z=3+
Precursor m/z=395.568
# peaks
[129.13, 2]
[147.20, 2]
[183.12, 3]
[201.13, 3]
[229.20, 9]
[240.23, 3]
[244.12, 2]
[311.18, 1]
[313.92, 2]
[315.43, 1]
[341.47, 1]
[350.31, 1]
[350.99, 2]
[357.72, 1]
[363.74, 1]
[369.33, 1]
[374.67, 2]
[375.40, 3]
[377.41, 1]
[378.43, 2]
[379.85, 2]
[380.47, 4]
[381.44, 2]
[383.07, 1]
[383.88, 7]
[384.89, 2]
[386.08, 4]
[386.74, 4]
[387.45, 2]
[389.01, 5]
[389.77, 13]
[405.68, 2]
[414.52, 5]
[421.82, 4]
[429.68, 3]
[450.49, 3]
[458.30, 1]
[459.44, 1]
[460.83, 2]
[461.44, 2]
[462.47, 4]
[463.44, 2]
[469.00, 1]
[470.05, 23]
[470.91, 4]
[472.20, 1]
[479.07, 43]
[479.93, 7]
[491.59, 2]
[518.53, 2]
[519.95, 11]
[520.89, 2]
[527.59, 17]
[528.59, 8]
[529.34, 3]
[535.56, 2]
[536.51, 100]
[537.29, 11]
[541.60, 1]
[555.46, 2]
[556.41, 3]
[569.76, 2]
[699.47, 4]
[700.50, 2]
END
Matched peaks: 375.40 (y3+ +IDK), 699.47 (y6+ +PVK), 414.52 (y7++ +K), 479.07 (y8++ +E), 536.51 (y9++ +D), 229.20 (b2+ +ID), 462.47 (b8++), 519.95 (b9++ +D), 470.05 (y8-H2O++), 527.59 (y9-H2O++), 201.13 (a2+), 389.77 (parent-H2O+++), 700.50 (y6+ 13C)
Peptide: IDEKPVKIDK 99%
Modifications: none
Formula: C53H93N13O17
Monoisotopic mass: 1183.6812 Da
Intensity explained: 64%
Bonds covered: 7 of 9
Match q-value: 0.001
Neutral mass: 1183.682 Da

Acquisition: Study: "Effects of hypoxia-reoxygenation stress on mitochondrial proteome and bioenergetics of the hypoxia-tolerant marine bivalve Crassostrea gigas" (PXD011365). Species of origin: Magallana gigas. Recorded for this sample: material: gill mitochondria; extract: phosphoprotein-enriched mitochondrial proteins. Peptides were produced with trypsin as the protease. Fragment tolerance: 0.5 m/z.